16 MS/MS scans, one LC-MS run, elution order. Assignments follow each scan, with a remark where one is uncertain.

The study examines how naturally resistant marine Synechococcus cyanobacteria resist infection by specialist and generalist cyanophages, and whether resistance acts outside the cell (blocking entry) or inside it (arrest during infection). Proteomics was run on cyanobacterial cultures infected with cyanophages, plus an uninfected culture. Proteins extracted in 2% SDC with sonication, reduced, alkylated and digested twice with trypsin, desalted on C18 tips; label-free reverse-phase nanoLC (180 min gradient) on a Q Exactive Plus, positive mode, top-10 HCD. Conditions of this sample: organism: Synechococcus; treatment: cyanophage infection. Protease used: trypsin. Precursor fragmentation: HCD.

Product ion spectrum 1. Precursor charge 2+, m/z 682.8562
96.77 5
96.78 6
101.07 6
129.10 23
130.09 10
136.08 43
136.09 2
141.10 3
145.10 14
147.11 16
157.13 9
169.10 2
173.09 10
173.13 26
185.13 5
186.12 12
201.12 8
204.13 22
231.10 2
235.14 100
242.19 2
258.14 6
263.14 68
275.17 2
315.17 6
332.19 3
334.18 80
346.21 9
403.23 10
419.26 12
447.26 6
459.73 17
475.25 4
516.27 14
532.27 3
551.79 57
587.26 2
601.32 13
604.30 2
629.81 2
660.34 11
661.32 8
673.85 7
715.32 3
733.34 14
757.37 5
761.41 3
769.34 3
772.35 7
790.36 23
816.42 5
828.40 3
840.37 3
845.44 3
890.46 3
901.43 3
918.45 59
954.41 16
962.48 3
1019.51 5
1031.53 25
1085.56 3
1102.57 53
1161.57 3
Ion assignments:
mz,ion
147.11,y(1)
275.17,y(2)
346.21,y(3)
475.25,y(4)
604.30,y(5)
733.34,y(6)
918.45,y(7)
459.73,y(7)²⁺
1031.53,y(8)
516.27,y(8)²⁺
1102.57,y(9)
551.79,y(9)²⁺
601.32,y(10)²⁺
263.14,b(2)
334.18,b(3)
447.26,b(4)
761.41,b(6)
890.46,b(7)
1019.51,b(8)
129.10,y(1)-H2O
130.09,y(1)-NH3
258.14,y(2)-NH3
587.26,y(5)-NH3
715.32,y(6)-H2O
901.43,y(7)-NH3
1085.56,y(9)-NH3
235.14,a(2)
419.26,a(4)
673.85,p-H2O²⁺
157.13,int AI-CO
185.13,int AI
315.17,int K[Carbamidomethyl]E
101.07,Q immonium
136.08,Y immonium
Best match: YVAIK[Carbamidomethyl]EEEAQK
Assignment confidence: tentative
Alternative assignments: YVAIKE[Carbamidomethyl]EEAQK, doubtful

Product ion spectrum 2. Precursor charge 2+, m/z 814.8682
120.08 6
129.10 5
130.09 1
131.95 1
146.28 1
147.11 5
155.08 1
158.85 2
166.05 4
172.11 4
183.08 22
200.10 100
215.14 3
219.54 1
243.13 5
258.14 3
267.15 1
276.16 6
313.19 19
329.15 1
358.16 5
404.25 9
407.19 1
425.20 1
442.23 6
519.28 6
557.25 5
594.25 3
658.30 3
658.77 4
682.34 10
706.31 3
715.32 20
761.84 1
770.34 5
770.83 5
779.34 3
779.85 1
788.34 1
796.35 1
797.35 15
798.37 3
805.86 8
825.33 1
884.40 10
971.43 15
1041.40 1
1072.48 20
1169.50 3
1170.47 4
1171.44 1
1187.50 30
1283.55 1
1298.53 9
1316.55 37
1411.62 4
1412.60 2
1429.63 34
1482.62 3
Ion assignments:
mz,ion
147.11,y(1)
276.16,y(2)
404.25,y(3)
519.28,y(4)
682.34,y(5)
971.43,y(8)
1072.48,y(9)
557.25,b(4)
658.30,b(5)
1482.62,b(12)
129.10,y(1)-H2O
130.09,y(1)-NH3
258.14,y(2)-H2O
805.86,p-H2O²⁺
Best match: [Carbamidomethyl]-QIEETDSSYDKEK
Assignment confidence: leaning

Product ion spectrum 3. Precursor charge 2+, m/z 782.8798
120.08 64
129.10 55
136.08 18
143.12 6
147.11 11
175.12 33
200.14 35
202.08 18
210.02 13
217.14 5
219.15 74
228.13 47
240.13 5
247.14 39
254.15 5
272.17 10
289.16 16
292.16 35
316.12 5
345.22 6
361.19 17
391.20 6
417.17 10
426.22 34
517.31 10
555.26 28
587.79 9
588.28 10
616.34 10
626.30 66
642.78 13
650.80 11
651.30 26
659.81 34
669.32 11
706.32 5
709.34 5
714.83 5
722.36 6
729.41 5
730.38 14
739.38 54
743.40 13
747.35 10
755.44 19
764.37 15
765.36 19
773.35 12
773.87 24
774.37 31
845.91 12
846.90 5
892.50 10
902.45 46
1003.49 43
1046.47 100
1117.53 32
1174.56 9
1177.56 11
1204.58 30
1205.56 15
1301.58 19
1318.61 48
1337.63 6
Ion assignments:
mz,ion
175.12,y(1)
517.31,y(4)
747.35,y(6)
1046.47,y(9)
1174.56,y(10)
587.79,y(10)²⁺
1337.63,y(11)
669.32,y(11)²⁺
228.13,b(2)
391.20,b(3)
616.34,b(5)
200.14,a(2)
773.87,p-H2O²⁺
774.37,p-NH3²⁺
136.08,Y immonium
Best match: [Carbamidomethyl]-GLYKPSDDDQLTR
Assignment confidence: tentative

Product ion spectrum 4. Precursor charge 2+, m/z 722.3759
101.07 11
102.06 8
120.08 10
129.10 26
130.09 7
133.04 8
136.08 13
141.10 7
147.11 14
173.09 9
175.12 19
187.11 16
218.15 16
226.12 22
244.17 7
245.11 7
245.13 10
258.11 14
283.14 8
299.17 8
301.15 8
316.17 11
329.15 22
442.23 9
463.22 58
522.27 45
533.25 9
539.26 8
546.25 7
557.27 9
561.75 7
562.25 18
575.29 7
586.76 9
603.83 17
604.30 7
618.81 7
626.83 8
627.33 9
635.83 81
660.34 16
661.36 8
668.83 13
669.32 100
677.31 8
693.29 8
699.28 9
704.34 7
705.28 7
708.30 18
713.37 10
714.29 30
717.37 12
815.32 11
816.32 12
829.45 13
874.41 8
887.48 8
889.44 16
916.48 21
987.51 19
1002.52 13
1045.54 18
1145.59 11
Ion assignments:
mz,ion
175.12,y(1)
829.45,y(9)
916.48,y(10)
987.51,y(11)
1145.59,y(13)
299.17,b(3)
713.37,p-H2O²⁺
101.07,Q immonium
102.06,E immonium
Best match: IGQGTASGGAVEGIAR
Assignment confidence: leaning

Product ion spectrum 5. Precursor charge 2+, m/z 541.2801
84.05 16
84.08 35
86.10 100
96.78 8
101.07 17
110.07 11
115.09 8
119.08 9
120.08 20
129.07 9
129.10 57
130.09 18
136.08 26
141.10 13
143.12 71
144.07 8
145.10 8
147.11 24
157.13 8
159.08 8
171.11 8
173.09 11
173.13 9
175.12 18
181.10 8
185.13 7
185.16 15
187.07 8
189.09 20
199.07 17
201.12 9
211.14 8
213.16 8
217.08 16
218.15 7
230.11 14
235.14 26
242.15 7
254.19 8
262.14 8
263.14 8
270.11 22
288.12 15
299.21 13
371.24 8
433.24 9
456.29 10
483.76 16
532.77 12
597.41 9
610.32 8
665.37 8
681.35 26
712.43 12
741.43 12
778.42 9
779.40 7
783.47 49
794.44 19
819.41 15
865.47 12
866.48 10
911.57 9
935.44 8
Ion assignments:
mz,ion
147.11,y(1)
610.32,y(5)
681.35,y(6)
794.44,y(7)
865.47,y(8)
433.24,y(8)²⁺
483.76,y(9)²⁺
217.08,b(2)
288.12,b(3)
935.44,b(9)
129.10,y(1)-H2O
130.09,y(1)-NH3
199.07,b(2)-H2O
270.11,b(3)-H2O
189.09,a(2)
532.77,p-NH3²⁺
84.08,K-NH3 immonium
86.10,L/I immonium
Best match: DTALAIVNDK with a sodium ion in place of a proton (+21.982 Da); the site is not settled
Assignment confidence: fairly confident

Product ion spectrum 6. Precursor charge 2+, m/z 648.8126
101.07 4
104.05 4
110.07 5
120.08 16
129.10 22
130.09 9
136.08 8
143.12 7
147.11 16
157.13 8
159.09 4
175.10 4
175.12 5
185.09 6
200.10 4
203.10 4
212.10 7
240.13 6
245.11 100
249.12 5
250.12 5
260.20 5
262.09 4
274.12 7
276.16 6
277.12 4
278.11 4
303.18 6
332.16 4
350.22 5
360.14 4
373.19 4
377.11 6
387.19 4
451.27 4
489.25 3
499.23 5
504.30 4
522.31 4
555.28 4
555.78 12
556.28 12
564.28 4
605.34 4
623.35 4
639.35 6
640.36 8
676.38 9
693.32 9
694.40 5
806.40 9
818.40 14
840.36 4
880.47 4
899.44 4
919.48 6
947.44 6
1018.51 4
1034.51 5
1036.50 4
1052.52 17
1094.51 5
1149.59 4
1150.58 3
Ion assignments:
mz,ion
245.11,y(2)
360.14,y(3)
350.22,b(3)
451.27,b(4)
522.31,b(5)
623.35,b(6)
694.40,b(7)
880.47,b(8)
1052.52,b(10)
1149.59,b(11)
504.30,b(5)-H2O
605.34,b(6)-H2O
303.18,b(6)-H2O²⁺
676.38,b(7)-H2O
919.48,b(9)-H2O
1034.51,b(10)-H2O
110.07,H immonium
159.09,W immonium
Best match: VIHTATAWGDPE
Assignment confidence: confident
Mods: none

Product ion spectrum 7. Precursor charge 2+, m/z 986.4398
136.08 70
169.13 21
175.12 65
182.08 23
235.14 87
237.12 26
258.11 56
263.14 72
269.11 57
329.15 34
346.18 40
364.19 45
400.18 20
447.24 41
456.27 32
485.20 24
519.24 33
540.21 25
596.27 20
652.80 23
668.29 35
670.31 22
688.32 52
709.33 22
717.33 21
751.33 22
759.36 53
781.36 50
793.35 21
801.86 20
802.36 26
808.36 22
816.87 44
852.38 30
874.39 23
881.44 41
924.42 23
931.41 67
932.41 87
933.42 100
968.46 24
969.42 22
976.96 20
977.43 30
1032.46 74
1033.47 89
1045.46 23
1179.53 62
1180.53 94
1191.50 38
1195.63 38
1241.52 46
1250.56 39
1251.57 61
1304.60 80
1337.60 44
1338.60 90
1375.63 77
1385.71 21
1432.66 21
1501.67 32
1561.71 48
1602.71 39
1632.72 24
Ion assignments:
mz,ion
182.08,y(1)
269.11,y(2)
668.29,y(7)
456.27,b(4)
1191.50,b(11)
596.27,b(11)²⁺
1304.60,b(12)
652.80,b(12)²⁺
1375.63,b(13)
688.32,b(13)²⁺
1432.66,b(14)
1561.71,b(15)
781.36,b(15)²⁺
1632.72,b(16)
816.87,b(16)²⁺
852.38,b(17)²⁺
808.36,b(16)-NH3²⁺
977.43,p-H2O²⁺
258.11,int AGE
329.15,int AGEA
136.08,Y immonium
Best match: KMPVTTGDC[Carbamidomethyl]SNIAGEAASY
Assignment confidence: confident
Mods: carbamidomethylation on C9

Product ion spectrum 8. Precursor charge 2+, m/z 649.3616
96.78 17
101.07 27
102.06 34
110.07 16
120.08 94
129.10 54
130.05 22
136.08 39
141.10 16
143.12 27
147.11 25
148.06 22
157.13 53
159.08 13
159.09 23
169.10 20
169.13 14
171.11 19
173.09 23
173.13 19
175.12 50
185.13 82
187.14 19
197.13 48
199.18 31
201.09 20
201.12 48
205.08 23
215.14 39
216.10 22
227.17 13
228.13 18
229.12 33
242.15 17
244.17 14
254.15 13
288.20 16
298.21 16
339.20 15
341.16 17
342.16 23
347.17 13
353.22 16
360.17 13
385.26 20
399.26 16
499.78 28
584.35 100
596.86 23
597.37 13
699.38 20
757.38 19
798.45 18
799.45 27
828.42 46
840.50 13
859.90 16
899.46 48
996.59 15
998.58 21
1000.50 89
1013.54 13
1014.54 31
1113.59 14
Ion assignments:
mz,ion
175.12,y(1)
288.20,y(2)
385.26,y(3)
798.45,y(7)
171.11,b(2)
353.22,b(4)-H2O
143.12,a(2)
101.07,Q immonium
Best match: IGISQ[Deamidated]GQDLPLR
Assignment confidence: tentative
Alternative assignments: IGISQGQDLPLR with an M+1 precursor, doubtful

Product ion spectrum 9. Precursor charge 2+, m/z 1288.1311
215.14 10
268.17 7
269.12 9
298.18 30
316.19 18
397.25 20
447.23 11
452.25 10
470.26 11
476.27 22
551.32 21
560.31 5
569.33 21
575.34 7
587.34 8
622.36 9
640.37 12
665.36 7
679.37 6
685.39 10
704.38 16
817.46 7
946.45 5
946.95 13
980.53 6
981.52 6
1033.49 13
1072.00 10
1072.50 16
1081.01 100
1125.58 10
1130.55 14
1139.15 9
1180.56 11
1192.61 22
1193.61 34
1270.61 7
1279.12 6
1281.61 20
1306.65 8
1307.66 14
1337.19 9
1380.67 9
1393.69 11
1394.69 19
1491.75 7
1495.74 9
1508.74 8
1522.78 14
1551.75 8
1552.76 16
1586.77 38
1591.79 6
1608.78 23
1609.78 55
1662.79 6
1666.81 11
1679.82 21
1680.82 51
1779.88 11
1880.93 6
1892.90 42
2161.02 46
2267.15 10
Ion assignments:
mz,ion
447.23,y(4)
560.31,y(5)
946.45,y(8)
1033.49,y(9)
1180.56,y(10)
1281.61,y(11)
1380.67,y(12)
1508.74,y(13)
1609.78,y(14)
1666.81,y(15)
1892.90,y(17)
946.95,y(17)²⁺
2161.02,y(20)
1081.01,y(20)²⁺
1130.55,y(21)²⁺
215.14,b(2)
316.19,b(3)
569.33,b(6)
1591.79,y(14)-H2O
1072.00,y(20)-H2O²⁺
1072.50,y(20)-NH3²⁺
298.18,b(3)-H2O
397.25,b(4)-H2O
551.32,b(6)-H2O
665.36,b(7)-H2O
1279.12,p-H2O²⁺
269.12,int PGN
Best match: TLTVPGNPEGTQVTFSEQEINTGR
Assignment confidence: confident
Mods: none

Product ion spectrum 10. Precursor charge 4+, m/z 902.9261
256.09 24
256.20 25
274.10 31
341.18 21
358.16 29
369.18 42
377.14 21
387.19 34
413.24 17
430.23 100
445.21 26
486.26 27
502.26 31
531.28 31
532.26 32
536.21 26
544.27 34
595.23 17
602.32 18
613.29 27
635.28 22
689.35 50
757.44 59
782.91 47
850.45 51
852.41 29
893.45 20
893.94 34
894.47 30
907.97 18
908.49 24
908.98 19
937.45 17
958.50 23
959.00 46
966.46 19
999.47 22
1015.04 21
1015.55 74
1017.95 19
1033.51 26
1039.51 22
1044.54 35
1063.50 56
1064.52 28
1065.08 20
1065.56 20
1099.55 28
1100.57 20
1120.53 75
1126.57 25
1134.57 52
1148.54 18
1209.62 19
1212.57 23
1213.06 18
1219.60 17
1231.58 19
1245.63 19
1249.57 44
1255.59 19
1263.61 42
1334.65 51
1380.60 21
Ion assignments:
mz,ion
430.23,y(4)
531.28,y(5)
602.32,y(6)
689.35,y(7)
852.41,y(8)
966.46,y(9)
1063.50,y(10)
532.26,y(10)²⁺
1120.53,y(11)
1249.57,y(12)
1380.60,y(13)
1255.59,y(22)²⁺
274.10,b(3)
387.19,b(4)
486.26,b(5)
999.47,b(11)
1231.58,y(12)-H2O
256.09,b(3)-H2O
369.18,b(4)-H2O
Best match: ADSLVN[Deamidated]GAAQAVYTKFPYTTQMEGPNYSATPEGK with an M+1 precursor
Assignment confidence: fairly confident
Mods: deamidation on N6

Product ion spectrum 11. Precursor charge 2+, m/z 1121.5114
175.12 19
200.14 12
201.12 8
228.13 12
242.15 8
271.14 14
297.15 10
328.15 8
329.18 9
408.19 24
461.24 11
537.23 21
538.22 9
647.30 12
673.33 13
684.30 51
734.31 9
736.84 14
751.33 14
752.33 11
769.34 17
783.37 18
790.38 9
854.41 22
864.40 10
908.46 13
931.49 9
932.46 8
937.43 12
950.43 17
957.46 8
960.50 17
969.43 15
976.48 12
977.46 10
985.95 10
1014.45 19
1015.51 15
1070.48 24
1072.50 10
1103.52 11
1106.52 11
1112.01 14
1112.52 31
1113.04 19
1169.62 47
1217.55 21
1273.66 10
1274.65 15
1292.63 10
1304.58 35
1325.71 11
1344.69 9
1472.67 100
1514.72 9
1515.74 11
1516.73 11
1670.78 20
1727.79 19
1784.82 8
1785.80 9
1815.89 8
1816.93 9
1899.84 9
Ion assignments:
mz,ion
408.19,y(3)
537.23,y(4)
684.30,y(5)
783.37,y(6)
854.41,y(7)
969.43,y(8)
1070.48,y(9)
1217.55,y(10)
1304.58,y(11)
1472.67,y(13)
736.84,y(13)²⁺
1670.78,y(15)
1727.79,y(16)
864.40,y(16)²⁺
1784.82,y(17)
1899.84,y(18)
950.43,y(18)²⁺
985.95,y(19)²⁺
1014.45,y(20)²⁺
271.14,b(3)
769.34,b(9)
937.43,b(11)
751.33,b(9)-H2O
752.33,b(9)-NH3
1112.01,p-H2O²⁺
1112.52,p-H2O²⁺ iso1
Best match: VNGAN[Deamidated]GGPTPASFTDAVFEC[Carbamidomethyl]TK with an M+1 precursor
Assignment confidence: fairly confident
Mods: deamidation on N5 and carbamidomethylation on C20

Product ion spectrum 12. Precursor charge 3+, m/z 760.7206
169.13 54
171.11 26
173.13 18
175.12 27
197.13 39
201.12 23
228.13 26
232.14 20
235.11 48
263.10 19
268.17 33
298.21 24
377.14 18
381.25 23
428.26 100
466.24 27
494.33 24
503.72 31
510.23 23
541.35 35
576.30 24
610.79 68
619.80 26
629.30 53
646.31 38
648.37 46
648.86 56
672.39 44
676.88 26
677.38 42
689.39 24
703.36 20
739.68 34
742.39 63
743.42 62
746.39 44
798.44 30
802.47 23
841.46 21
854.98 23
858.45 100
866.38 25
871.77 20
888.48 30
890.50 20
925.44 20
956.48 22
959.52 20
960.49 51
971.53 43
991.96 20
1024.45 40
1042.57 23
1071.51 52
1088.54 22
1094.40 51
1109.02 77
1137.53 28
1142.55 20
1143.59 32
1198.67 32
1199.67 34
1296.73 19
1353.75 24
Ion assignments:
mz,ion
175.12,y(1)
232.14,y(2)
428.26,y(4)
541.35,y(5)
672.39,y(6)
743.42,y(7)
858.45,y(8)
971.53,y(9)
1042.57,y(10)
510.23,b(4)
866.38,b(7)
1024.45,b(9)
1137.53,b(10)
619.80,b(11)²⁺
648.37,y(13)-H2O²⁺
1088.54,y(20)-NH3²⁺
503.72,b(9)-H2O²⁺
610.79,b(11)-H2O²⁺
646.31,b(12)-H2O²⁺
648.86,y(13)-H2O²⁺ iso1
Best match: SVH[Carbamidomethyl]EPMQTGITAIDAMIPVGR
Assignment confidence: tentative
Alternative assignments: SVHE[Carbamidomethyl]PMQTGITAIDAMIPVGR, doubtful; [Carbamidomethyl]-SVHEPMQTGITAIDAMIPVGR, doubtful

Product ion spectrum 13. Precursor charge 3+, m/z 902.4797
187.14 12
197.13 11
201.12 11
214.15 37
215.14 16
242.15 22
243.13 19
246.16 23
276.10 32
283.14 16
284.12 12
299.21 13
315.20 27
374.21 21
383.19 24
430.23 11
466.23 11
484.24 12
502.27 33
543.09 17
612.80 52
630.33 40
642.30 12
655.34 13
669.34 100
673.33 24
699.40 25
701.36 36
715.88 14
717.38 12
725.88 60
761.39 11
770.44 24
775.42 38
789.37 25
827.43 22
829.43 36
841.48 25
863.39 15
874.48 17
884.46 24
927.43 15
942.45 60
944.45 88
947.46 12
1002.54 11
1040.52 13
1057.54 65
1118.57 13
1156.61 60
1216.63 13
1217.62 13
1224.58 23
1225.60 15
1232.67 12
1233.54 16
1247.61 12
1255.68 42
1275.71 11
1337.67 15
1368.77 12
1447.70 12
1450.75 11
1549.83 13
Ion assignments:
mz,ion
246.16,y(2)
374.21,y(3)
502.27,y(4)
630.33,y(5)
829.43,y(7)
944.45,y(8)
1057.54,y(9)
1156.61,y(10)
1255.68,y(11)
1368.77,y(12)
299.21,b(2)
827.43,b(7)
942.45,b(8)
1224.58,b(11)
612.80,b(11)²⁺
1337.67,b(12)
669.34,b(12)²⁺
1450.75,b(13)
725.88,b(13)²⁺
1549.83,b(14)
775.42,b(14)²⁺
927.43,y(8)-NH3
1040.52,y(9)-NH3
214.15,int QL-CO
242.15,int QL
283.14,int PGQ
Best match: IK[Carbamidomethyl]QGDEVDPGQLLVVLDQAQQQAR
Assignment confidence: tentative
Alternative assignments: [Carbamidomethyl]-IKQGDEVDPGQLLVVLDQAQQQAR, doubtful

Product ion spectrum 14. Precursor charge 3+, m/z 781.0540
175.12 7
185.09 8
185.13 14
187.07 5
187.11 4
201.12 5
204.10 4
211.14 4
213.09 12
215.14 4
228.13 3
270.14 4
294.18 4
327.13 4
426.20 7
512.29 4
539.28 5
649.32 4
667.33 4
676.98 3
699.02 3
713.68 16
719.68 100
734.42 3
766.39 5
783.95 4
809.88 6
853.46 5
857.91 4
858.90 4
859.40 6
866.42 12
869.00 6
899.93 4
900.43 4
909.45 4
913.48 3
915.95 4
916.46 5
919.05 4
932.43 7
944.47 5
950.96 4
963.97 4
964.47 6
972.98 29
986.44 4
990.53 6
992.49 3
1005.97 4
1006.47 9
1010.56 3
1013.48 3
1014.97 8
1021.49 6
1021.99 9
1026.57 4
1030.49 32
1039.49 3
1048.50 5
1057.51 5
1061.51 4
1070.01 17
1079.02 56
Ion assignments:
mz,ion
294.18,y(2)
512.29,y(4)
853.46,y(7)
809.88,y(14)²⁺
866.42,y(15)²⁺
915.95,y(16)²⁺
944.47,y(17)²⁺
972.98,y(18)²⁺
1030.49,y(19)²⁺
1079.02,y(20)²⁺
719.68,y(20)³⁺
185.13,b(2)
857.91,y(15)-NH3²⁺
963.97,y(18)-H2O²⁺
964.47,y(18)-NH3²⁺
1021.49,y(19)-H2O²⁺
1021.99,y(19)-NH3²⁺
1070.01,y(20)-H2O²⁺
327.13,int PDGG
426.20,int PDGGV
539.28,int PDGGVI
916.46,y(16)²⁺ iso1
Best match: ALPDGGVIINTLNGDQNVAFFK + a calcium ion in place of two protons (+37.947 Da) (site open)
Assignment confidence: tentative

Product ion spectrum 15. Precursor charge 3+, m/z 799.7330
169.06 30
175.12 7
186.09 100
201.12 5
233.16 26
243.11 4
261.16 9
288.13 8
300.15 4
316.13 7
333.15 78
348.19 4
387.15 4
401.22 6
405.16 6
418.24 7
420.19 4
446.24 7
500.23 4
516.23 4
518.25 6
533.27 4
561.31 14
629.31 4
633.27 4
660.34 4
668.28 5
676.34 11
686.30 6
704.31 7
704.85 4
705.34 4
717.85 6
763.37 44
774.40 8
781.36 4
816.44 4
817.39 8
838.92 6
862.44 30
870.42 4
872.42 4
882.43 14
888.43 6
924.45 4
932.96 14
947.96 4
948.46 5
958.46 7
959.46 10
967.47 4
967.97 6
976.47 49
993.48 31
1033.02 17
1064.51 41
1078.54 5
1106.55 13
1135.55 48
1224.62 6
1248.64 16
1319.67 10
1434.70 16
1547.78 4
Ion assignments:
mz,ion
175.12,y(1)
561.31,y(4)
676.34,y(5)
763.37,y(6)
862.44,y(7)
993.48,y(8)
1064.51,y(9)
1135.55,y(10)
1248.64,y(11)
1319.67,y(12)
660.34,y(12)²⁺
1434.70,y(13)
717.85,y(13)²⁺
1547.78,y(14)
774.40,y(14)²⁺
838.92,y(15)²⁺
882.43,y(16)²⁺
932.96,y(17)²⁺
976.47,y(18)²⁺
1033.02,y(19)²⁺
1106.55,y(20)²⁺
186.09,b(2)
333.15,b(3)
446.24,b(4)
533.27,b(5)
924.45,y(17)-NH3²⁺
967.47,y(18)-H2O²⁺
967.97,y(18)-NH3²⁺
169.06,b(2)-NH3
316.13,b(3)-NH3
418.24,a(4)
201.12,int IS
233.16,int FI-CO
261.16,int FI
300.15,int IDA
348.19,int FIS
405.16,int STSE
Best match: GQFISTSEIDALAAMVSDSNK[Carbamidomethyl]R
Assignment confidence: leaning

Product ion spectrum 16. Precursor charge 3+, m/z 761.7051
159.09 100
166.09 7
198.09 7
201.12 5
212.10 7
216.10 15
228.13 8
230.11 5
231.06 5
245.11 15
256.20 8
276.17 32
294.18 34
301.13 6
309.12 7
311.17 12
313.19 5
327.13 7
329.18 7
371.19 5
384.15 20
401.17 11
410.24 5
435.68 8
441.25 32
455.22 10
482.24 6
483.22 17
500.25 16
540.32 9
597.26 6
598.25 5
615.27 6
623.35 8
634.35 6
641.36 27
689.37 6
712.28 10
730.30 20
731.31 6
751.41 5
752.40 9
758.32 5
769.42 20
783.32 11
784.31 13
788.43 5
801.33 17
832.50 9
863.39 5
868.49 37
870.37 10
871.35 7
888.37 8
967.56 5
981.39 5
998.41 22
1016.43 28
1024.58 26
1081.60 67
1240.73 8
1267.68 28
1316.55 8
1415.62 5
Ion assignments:
mz,ion
166.09,y(1)
294.18,y(2)
441.25,y(3)
540.32,y(4)
641.36,y(5)
769.42,y(6)
868.49,y(7)
967.56,y(8)
1024.58,y(9)
1081.60,y(10)
1267.68,y(11)
634.35,y(11)²⁺
216.10,b(2)
500.25,b(5)
615.27,b(6)
730.30,b(7)
801.33,b(8)
888.37,b(9)
1016.43,b(10)
1316.55,b(13)
1415.62,b(14)
276.17,y(2)-H2O
623.35,y(5)-H2O
751.41,y(6)-H2O
752.40,y(6)-NH3
689.37,y(12)-H2O²⁺
198.09,b(2)-H2O
327.13,b(3)-NH3
384.15,b(4)-NH3
482.24,b(5)-H2O
483.22,b(5)-NH3
597.26,b(6)-H2O
598.25,b(6)-NH3
712.28,b(7)-H2O
783.32,b(8)-H2O
784.31,b(8)-NH3
871.35,b(9)-NH3
998.41,b(10)-H2O
201.12,int TV
212.10,int QT-H2O
228.13,int VQ
230.11,int QT
231.06,int DD
301.13,int WGG
311.17,int VQT-H2O
313.19,int GGVV
329.18,int VQT
159.09,W immonium
Best match: QSQGVDDASQWGGVVQTVFKF
Assignment confidence: confident
Mods: none